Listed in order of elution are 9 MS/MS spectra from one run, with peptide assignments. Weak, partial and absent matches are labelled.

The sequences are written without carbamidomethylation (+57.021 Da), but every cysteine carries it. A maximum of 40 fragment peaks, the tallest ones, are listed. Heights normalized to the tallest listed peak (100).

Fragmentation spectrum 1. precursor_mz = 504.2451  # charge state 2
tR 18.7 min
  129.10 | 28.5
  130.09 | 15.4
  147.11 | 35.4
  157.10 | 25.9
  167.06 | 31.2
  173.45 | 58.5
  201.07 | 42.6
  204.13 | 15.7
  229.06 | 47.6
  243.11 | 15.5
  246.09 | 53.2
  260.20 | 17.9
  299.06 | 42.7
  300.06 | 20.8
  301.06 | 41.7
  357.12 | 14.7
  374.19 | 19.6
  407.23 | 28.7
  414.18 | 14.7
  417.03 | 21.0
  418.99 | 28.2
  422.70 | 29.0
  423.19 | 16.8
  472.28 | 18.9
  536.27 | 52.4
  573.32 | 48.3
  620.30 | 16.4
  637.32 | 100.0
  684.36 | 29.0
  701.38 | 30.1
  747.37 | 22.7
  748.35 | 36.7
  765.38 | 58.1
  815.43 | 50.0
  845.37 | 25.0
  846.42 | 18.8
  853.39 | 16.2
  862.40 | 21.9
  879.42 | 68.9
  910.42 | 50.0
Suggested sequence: VGSGNEIM[Oxidation]GK
Probability: 90%
Assignments:
ion	m/z
y1+	147.11
a2+	129.10
b2+	157.10
y2+	204.13
y1-NH3+	130.09

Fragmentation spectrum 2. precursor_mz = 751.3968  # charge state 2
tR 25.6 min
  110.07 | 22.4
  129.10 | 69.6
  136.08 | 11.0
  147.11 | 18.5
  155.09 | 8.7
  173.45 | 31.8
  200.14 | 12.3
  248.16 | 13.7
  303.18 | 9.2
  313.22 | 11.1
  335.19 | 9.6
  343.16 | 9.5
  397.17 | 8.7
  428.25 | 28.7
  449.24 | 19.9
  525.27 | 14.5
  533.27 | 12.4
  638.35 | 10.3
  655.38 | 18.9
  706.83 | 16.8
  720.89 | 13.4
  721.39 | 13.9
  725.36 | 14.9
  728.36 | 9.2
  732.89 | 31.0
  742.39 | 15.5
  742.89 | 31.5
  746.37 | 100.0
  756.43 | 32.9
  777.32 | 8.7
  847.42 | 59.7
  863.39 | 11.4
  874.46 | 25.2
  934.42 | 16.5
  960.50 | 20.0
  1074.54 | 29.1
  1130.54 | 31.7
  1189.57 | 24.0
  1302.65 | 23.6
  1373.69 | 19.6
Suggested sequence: ALDNLTPAENSTKK
Probability: 60%
Also possible: anything else 40%
Assignments:
ion	m/z
y1-H2O+	129.10
precursor-NH3++	742.89
y8+	874.46
y1+	147.11
precursor-H2O++	742.39
b4-NH3+	397.17

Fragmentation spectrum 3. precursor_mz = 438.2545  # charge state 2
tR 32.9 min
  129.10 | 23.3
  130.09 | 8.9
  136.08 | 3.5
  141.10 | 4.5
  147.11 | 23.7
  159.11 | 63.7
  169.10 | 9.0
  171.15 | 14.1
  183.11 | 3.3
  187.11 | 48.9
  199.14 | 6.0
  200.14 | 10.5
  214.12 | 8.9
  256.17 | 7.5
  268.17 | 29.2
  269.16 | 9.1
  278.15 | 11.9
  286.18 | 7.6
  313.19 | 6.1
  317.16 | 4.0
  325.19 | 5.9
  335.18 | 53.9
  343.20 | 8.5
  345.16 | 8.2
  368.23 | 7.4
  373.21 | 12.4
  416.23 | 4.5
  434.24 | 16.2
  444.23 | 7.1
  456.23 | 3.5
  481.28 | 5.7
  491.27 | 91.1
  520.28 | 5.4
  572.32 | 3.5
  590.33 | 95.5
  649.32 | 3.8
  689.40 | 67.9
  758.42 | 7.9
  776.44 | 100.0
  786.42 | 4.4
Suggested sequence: VSVVGVGMK
Probability: 99%
Assignments:
ion	m/z
y8+	776.44
y6+	590.33
y5+	491.27
y7+	689.40
a2+	159.11
y3+	335.18
b2+	187.11
b3-H2O+	268.17
y1+	147.11
y1-H2O+	129.10
y4+	434.24
internal VV-CO	171.15
y2+	278.15
b2-H2O+	169.10
internal GVG	214.12
y1-NH3+	130.09
internal SVVG	343.20
internal GVGM	345.16
y8-H2O+	758.42
b3+	286.18
internal VVG	256.17
internal VGVG	313.19
internal VV	199.14
y4-H2O+	416.23
y3-H2O+	317.16

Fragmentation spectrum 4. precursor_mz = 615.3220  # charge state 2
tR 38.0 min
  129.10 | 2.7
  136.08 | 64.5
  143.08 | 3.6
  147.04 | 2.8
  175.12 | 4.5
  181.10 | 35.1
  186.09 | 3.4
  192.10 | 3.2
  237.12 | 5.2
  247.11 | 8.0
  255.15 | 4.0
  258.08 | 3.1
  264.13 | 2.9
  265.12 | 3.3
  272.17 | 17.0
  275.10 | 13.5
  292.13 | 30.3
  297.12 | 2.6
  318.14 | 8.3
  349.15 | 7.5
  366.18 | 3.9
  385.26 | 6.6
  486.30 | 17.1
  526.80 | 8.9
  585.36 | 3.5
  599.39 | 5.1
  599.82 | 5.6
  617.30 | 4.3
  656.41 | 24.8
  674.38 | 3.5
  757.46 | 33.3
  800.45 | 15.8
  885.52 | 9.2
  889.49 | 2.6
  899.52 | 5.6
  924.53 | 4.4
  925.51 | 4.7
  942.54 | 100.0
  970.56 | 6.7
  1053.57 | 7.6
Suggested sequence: AAAEAEEIANLK
Probability: 60%
Also possible: anything else 40%
Assignments:
ion	m/z
b2+	143.08
y1-H2O+	129.10

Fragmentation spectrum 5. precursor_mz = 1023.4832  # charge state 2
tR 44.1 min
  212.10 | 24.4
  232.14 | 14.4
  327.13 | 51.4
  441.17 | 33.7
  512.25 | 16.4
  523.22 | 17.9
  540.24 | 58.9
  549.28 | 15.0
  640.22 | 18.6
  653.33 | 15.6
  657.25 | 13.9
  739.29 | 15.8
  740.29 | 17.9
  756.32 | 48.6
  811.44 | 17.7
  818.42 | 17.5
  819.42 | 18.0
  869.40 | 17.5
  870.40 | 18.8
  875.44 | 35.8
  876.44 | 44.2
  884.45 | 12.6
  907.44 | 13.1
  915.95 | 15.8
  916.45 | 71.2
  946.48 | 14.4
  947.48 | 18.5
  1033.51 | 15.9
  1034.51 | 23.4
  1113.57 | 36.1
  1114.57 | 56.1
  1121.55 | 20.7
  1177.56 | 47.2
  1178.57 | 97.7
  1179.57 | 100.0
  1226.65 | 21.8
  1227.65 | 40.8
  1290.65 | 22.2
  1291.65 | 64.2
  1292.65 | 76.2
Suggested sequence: TDPNDNVIGSSAGPATGM[Oxidation]LGR
Probability: 90%
Assignments:
ion	m/z
internal PNDNV	540.24
internal DPN	327.13
b7+	756.32
y13+	1177.56
y13-CH4SO+	1113.57
y9+	875.44
internal PNDN	441.17
y14+	1290.65
y14-CH4SO+	1226.65
b8+ 13C	870.40
b6-NH3+	640.22
y8+ 13C	819.42
y9-CH4SO+	811.44
b8+	869.40
y8+	818.42
y11+	1033.51
b7-NH3+	739.29
internal PNDNVI	653.33
y5+	549.28
y2+	232.14
y10+	946.48
b6+	657.25

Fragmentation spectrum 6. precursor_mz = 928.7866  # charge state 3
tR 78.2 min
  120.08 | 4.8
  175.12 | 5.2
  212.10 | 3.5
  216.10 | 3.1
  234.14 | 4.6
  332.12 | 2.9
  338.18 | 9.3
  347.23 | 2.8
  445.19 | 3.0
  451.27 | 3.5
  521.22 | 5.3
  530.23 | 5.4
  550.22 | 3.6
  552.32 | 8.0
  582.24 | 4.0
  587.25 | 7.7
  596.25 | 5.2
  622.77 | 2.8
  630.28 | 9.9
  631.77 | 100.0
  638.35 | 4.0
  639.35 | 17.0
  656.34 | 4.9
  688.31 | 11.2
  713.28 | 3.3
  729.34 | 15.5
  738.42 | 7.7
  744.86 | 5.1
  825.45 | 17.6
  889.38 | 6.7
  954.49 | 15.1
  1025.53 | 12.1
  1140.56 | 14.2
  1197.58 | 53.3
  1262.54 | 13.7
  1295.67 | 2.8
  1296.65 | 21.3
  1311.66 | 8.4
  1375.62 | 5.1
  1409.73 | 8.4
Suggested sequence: VPMCAAVCSTNALLVGDAESVSTIYR
Probability: 99%
Assignments:
ion	m/z
y11+	1197.58
y12+	1296.65
y7+	825.45
y5+	639.35
b7+	729.34
y8+	954.49
y10+	1140.56
b12+	1262.54
y9+	1025.53
b6+	630.28
y2+	338.18
y13+	1409.73
y4+	552.32
y6+	738.42
b8+	889.38
y1+	175.12
b13+	1375.62
y3+	451.27
internal TN	216.10

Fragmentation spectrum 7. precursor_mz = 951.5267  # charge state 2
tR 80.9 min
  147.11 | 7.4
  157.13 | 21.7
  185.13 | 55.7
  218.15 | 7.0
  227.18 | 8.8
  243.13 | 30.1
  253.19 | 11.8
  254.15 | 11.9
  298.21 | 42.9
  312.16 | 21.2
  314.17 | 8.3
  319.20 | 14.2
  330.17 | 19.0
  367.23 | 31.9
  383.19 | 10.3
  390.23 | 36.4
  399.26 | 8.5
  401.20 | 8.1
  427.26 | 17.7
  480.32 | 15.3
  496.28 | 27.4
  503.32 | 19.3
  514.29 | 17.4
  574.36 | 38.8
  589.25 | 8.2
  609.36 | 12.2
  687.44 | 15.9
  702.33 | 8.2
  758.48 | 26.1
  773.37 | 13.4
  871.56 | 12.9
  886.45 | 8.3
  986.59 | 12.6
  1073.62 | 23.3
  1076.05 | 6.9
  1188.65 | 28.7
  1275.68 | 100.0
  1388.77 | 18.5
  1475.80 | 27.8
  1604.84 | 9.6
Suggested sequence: ALLESISDSDIAIAIATAK
Probability: 99%
Assignments:
ion	m/z
y13+	1275.68
b2+	185.13
b3+	298.21
y6+	574.36
y4+	390.23
internal LE	243.13
y12+	1188.65
y15+	1475.80
b5-H2O+	496.28
y8+	758.48
y11+	1073.62
a2+	157.13
internal LES-H2O	312.16
y5+	503.32
internal LES	330.17
y14+	1388.77
b4+	427.26
b5+	514.29
y7+	687.44
y3+	319.20
y9+	871.56
y10+	986.59
b6-H2O+	609.36
y16+	1604.84
internal LL	227.18
a4+	399.26
y1+	147.11
y2+	218.15

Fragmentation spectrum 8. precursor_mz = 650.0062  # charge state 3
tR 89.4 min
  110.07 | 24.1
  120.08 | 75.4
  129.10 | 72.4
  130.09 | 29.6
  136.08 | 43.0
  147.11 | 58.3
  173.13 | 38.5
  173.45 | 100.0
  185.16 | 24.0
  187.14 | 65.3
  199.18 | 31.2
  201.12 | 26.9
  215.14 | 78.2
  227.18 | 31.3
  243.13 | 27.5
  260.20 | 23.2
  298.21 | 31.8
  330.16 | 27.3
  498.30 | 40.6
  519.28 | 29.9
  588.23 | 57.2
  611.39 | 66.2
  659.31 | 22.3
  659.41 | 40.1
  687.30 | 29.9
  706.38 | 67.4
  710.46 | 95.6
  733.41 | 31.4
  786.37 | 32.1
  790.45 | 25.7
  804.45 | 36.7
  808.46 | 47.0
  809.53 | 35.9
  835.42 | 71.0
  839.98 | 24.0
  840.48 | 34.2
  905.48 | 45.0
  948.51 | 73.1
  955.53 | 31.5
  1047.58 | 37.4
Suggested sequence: LTPEVM[Oxidation]DVVLESIDLMK
Probability: 90%
Assignments:
ion	m/z
b2+	215.14
y8+	948.51
y1-H2O+	129.10
y7+	835.42
y6+	706.38
a2+	187.14
y1+	147.11
internal PEVM[Oxidation]D	588.23
y9+	1047.58
internal PEVM[Oxidation]DV	687.30
y1-NH3+	130.09

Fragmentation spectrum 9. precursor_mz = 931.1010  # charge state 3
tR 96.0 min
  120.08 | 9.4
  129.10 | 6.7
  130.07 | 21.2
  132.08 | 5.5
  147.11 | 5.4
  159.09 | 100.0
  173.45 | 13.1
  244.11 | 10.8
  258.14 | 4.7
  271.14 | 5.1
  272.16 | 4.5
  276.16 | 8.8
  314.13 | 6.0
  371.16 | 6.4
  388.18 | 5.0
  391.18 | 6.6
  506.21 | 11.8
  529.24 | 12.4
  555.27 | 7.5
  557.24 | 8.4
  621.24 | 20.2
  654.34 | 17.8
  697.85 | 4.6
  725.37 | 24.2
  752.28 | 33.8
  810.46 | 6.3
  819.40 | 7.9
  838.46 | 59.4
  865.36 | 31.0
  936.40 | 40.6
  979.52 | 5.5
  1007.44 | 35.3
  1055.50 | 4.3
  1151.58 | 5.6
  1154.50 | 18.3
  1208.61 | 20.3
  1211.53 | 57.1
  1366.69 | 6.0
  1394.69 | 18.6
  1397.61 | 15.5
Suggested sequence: NGVFHVALPTDGWWGFAALMDDDEK
Probability: 99%
Assignments:
ion	m/z
immonium W	159.09
b8+	838.46
y11+	1211.53
y8+	936.40
y9+	1007.44
y6+	752.28
y7+	865.36
b7+	725.37
b12+	1208.61
y5+	621.24
b13+	1394.69
y10+	1154.50
b6+	654.34
y12+	1397.61
y4+	506.21
internal GW	244.11
immonium F	120.08
y2+	276.16
internal PTDGW	557.24
b15++	819.40
b5+	555.27
y1-H2O+	129.10
y3+	391.18
internal PTDG	371.16
a8+	810.46
internal PTD	314.13
a13+	1366.69
b11+	1151.58
y1+	147.11
b3+	271.14
y2-H2O+	258.14
b13++	697.85

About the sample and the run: The study covers Sulfurospirillum multivorans and Sulfurospirillum cavolei NBRC 109482. The sample: material: cells; extract: crude extract, short SDS gel cleanup. Proteins were subjected to digestion with trypsin. The mass spectrometer used was Orbitrap Fusion, with HCD as the fragmentation method.